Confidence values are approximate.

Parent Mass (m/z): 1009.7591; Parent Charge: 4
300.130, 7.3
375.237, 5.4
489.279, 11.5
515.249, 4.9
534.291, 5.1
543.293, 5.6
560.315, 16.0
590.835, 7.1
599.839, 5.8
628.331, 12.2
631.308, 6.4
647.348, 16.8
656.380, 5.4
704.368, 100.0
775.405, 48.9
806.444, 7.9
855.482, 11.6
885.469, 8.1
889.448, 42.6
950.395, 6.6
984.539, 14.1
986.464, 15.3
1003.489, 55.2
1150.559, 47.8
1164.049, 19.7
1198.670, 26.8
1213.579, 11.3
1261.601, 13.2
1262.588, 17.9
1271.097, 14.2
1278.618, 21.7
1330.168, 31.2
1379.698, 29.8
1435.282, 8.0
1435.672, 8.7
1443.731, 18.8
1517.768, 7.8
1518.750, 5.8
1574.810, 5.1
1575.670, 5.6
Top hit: LSEQGLKEVTLLGQNVNSFRDNSEVQFNNAGSANLSR, 99%
Mods: none; Theoretical neutral mass: 4035.0046 Da; Precursor mass error: +0.7 ppm; Explained intensity: 87%; Backbone bonds with an ion: 20 of 36; From protein: Mitochondrial tRNA methylthiotransferase CDK5RAP1 (Cdk5rap1, Q8BTW8); Residues: 288-324; Organism: Mus musculus; Neutral mass: 4035.007 Da
Ion assignments: 300.130 is internal GQN; 375.237 is y3; 489.279 is y4; 515.249 is b5; 534.291 is b10-H2O++; 543.293 is b10++; 560.315 is y5; 590.835 is b11-H2O++; 599.839 is b11++; 628.331 is b6; 647.348 is y6; 656.380 is b12++; 704.368 is y7; 775.405 is y8; 855.482 is b16++; 885.469 is b8; 889.448 is y9; 984.539 is b9; 986.464 is y10-NH3; 1003.489 is y10; 1150.559 is y11; 1164.049 is y21++; 1198.670 is b11; 1213.579 is y22++; 1261.601 is y12-NH3; 1278.618 is y12; 1330.168 is b24++; 1379.698 is b25++; 1443.731 is b26++

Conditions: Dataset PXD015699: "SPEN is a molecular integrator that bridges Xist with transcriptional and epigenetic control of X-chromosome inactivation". organism=Mus musculus. Experimental condition: material: nuclear extract; extract: GFP-trap immunoprecipitate. Protease for the digest: trypsin. Spectra from Q Exactive HF-X, fragmentation method HCD.